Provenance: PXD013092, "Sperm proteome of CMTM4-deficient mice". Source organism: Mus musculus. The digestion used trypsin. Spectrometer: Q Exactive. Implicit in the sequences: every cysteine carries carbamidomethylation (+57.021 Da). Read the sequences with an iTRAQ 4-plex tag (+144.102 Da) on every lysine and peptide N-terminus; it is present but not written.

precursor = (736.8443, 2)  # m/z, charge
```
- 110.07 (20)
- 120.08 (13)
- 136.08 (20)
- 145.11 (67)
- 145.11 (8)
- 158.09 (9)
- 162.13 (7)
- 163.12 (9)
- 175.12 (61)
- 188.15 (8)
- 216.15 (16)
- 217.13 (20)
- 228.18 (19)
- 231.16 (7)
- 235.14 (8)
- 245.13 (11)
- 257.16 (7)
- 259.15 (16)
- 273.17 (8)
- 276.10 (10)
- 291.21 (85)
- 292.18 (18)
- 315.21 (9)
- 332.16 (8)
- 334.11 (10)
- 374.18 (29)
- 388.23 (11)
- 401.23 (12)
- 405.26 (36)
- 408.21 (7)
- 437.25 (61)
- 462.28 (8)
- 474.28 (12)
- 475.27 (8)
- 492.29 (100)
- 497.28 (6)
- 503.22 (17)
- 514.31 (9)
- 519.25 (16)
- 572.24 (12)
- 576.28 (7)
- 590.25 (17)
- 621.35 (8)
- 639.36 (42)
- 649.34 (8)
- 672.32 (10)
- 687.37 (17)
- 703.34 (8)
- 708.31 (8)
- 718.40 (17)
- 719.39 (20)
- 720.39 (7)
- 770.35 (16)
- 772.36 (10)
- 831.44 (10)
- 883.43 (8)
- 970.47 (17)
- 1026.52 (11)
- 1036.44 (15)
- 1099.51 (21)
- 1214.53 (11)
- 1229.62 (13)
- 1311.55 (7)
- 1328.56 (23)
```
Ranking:
1) NDESLSMDYVR, probability 99%
Matched intensity: 38%; Backbone bonds with an ion: 7 of 10; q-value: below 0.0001; Residues whose order the peaks leave open: S6-D8, Y9-V10
Peak labels:
* 145.11 = intact tag
* 175.12 = y1
* 437.25 = y3
* 374.18 = b2
* 1099.51 = y9
* 136.08 = imm(Y)
* 970.47 = y8
* 503.22 = b3
* 590.25 = b4
* 259.15 = b1
* 770.35 = y6
* 1036.44 = b8
* 572.24 = b4-18
* 1214.53 = y10
* 334.11 = internal SMD
* 772.36 = b6-18
* 158.09 = y1-17
* 883.43 = y7
* 703.34 = b5
* 257.16 = y2-17
* 231.16 = a1